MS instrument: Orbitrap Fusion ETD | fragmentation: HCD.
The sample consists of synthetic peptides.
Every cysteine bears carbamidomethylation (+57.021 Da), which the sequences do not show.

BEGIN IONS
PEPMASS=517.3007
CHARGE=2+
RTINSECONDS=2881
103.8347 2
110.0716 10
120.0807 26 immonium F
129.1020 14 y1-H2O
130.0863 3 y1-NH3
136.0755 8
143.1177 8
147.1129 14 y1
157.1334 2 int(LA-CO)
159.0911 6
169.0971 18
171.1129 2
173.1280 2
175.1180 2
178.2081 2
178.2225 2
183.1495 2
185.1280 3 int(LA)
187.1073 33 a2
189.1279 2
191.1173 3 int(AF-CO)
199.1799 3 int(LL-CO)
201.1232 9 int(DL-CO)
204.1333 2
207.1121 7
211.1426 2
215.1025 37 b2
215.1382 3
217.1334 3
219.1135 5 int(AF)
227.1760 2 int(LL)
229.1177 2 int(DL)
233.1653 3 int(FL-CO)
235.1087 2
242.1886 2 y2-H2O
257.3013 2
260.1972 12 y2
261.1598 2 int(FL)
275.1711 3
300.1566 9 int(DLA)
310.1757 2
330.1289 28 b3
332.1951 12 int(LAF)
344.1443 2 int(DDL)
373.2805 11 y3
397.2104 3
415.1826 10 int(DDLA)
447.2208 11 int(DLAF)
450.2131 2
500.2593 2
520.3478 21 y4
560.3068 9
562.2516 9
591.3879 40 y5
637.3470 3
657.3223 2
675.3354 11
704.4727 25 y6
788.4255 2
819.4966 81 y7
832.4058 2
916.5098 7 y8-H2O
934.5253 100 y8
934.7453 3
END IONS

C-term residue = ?
Lysine (K)

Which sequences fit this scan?
VDDLAFLLK
Estimated confidence: high

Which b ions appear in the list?
b2 and b3.

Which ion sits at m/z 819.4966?
Ion y7 is the peak at m/z 819.4966: the last 7 residues (DLAFLLK), charge 1+.

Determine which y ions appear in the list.
y1, y2, y3, y4, y5, y6, y7 and y8.